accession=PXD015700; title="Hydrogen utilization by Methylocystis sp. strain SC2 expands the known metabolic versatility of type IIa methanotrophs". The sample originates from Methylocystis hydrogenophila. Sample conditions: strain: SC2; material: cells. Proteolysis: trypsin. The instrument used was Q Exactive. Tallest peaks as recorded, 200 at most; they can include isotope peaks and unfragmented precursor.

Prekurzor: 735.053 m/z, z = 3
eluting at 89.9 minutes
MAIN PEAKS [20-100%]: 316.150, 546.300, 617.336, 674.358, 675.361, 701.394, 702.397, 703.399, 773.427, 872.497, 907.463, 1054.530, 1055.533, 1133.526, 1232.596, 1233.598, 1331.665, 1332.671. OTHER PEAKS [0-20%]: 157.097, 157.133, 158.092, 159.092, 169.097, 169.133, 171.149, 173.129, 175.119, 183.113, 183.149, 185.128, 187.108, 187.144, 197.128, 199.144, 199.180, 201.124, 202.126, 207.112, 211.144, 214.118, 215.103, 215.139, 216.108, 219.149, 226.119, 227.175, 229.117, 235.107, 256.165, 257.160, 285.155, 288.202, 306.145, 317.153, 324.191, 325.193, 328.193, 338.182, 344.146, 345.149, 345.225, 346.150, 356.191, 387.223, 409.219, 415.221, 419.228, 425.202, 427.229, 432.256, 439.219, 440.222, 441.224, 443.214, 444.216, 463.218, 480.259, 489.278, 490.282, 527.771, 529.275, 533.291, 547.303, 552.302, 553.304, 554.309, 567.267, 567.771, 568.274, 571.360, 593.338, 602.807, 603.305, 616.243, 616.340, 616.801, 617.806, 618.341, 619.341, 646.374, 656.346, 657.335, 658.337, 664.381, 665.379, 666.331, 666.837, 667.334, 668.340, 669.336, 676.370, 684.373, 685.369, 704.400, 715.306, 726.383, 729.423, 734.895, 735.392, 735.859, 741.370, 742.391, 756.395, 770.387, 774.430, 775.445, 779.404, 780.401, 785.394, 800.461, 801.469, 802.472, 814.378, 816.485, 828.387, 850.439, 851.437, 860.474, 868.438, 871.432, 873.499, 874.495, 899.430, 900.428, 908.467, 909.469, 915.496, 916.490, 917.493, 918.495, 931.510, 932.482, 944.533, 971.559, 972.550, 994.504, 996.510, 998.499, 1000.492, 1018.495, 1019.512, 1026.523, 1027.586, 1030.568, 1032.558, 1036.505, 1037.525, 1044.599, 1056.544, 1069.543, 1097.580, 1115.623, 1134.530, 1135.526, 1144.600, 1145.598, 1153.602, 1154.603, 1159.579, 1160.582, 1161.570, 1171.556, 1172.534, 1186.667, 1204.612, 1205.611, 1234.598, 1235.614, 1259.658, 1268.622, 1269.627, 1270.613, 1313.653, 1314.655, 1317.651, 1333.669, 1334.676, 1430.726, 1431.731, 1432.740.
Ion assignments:
175.119 → y1
288.202 → y2
345.225 → y3
432.256 → y4
489.278 → y5
546.300 → y6
617.336 → y7
674.358 → y8
773.427 → y9
872.497 → y10
971.559 → y11
593.338 → y13^2
235.107 → b2
306.145 → b3
419.228 → b4
770.387 → b7
871.432 → b8
1018.495 → b9
1133.526 → b10
567.267 → b10^2
1232.596 → b11
616.801 → b11^2
1331.665 → b12
666.331 → b12^2
1430.726 → b13
158.092 → y1-NH3
529.275 → y6-NH3
656.346 → y8-H2O
657.335 → y8-NH3
756.395 → y9-NH3
1000.492 → b9-H2O
1313.653 → b12-H2O
207.112 → a2
742.391 → a7
157.097 → int. VG
157.133 → int. AI-CO
171.149 → int. VV-CO
185.128 → int. AI
187.108 → int. VD-CO
199.144 → int. VV
215.103 → int. VD
256.165 → int. VVG
285.155 → int. VGAG
463.218 → int. TFDV
216.108 → int. VD iso1
490.282 → y5 iso1
547.303 → y6 iso1
567.771 → b10^2 iso1
568.274 → b10^2 iso2
618.341 → y7 iso1
619.341 → y7 iso2
658.337 → y8-NH3 iso1
666.837 → b12^2 iso1
667.334 → b12^2 iso2
675.361 → y8 iso1
676.370 → y8 iso2
774.430 → y9 iso1
873.499 → y10 iso1
874.495 → y10 iso2
1134.530 → b10 iso1
1135.526 → b10 iso2
1233.598 → b11 iso1
1234.598 → b11 iso2
1314.655 → b12-H2O iso1
1332.671 → b12 iso1
1333.669 → b12 iso2
1334.676 → b12 iso3
1431.731 → b13 iso1
1432.740 → b13 iso2
Peptide: AYAIVDHTFDVVVVGAGGSGLR
Est. probability: 99%
Mods: none; Molecular formula: C99H155N27O30; Explained intensity: 51%; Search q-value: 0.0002; Order not fixed by the main ion series: A1-Y2, V5-H7